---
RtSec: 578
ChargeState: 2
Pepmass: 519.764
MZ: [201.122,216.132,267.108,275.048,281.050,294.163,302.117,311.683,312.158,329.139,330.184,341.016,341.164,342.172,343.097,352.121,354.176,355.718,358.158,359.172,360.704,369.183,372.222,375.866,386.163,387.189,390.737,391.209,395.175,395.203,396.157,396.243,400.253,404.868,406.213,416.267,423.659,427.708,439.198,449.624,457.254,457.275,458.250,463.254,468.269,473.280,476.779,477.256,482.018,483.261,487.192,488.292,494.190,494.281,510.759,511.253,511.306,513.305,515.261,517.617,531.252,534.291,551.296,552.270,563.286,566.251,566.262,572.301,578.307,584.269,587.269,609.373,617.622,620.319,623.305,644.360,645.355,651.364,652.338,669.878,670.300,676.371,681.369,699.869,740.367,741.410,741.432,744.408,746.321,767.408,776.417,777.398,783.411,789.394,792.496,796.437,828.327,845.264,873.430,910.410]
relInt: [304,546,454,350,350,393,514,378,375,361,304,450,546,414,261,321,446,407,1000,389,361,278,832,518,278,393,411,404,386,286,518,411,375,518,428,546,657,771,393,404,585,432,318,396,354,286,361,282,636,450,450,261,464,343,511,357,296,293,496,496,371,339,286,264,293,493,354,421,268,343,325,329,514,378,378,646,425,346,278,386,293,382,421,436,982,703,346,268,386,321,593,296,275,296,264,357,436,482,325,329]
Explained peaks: none made
First choice: none found
Measured neutral mass: 1037.513 Da

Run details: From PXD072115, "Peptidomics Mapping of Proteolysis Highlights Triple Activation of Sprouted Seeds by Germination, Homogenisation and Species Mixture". The instrument in this experiment was timsTOF Pro.